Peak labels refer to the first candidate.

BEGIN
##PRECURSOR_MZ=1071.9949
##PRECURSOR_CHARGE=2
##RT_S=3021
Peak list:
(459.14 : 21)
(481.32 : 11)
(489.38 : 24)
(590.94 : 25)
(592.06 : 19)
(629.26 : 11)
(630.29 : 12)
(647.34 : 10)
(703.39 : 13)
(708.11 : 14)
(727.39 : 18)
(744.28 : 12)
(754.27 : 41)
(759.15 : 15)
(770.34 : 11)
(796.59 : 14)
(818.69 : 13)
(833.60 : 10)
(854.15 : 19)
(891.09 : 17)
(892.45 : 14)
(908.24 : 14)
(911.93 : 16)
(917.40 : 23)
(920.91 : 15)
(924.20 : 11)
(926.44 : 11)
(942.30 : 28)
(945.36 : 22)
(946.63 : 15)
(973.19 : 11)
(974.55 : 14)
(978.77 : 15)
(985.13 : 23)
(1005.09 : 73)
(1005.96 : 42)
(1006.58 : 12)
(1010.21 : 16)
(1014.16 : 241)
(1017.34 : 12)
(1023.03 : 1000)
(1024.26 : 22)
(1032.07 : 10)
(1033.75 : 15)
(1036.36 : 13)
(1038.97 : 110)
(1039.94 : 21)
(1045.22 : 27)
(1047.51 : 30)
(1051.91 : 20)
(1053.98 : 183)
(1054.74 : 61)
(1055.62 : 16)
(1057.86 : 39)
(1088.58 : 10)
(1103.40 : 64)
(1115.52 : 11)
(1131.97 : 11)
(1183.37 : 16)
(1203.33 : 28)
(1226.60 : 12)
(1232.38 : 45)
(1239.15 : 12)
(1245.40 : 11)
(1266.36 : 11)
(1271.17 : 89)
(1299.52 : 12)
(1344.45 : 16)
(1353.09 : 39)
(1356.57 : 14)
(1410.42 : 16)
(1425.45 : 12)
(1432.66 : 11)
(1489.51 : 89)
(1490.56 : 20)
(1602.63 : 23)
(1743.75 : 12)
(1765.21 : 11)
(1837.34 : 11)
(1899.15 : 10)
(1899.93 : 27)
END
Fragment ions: y5 at 489.38; y9 at 917.40; y11 +GE at 1103.40; y12 +E at 1232.38; y15 +GSL at 1489.51; y16 +L at 1602.63; b19 at 1899.93; b10-98 at 942.30; b14-98 at 1356.57; precursor-98(2+) at 1023.03; y15 iso1 at 1490.56
Putative peptide: S(ph)SKASLGSLEGEVEAEASSPK
ID confidence: 50%
Other candidates: SSKAS(ph)LGSLEGEVEAEASSPK (35%); SS(ph)KASLGSLEGEVEAEASSPK (10%)
The peaks do not settle the modification site.
Source protein: AHNAK nucleoprotein (Ahnak, E9Q616); Position in protein: 5518-5538; Organism: Mus musculus; Measured neutral mass: 2141.975 Da

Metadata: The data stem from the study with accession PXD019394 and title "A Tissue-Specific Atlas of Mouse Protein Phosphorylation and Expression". Organism: Mus musculus. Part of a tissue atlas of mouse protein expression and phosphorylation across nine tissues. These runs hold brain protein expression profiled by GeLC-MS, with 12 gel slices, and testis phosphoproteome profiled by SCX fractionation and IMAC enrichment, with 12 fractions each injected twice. Experimental condition: run type: fraction series; material: testis; extract: phosphopeptides, SCX-IMAC enrichment; fraction: 8. Digest: trypsin. These are CID spectra acquired on LTQ Orbitrap. Low-resolution MS/MS; allow 0.5 m/z on fragment masses.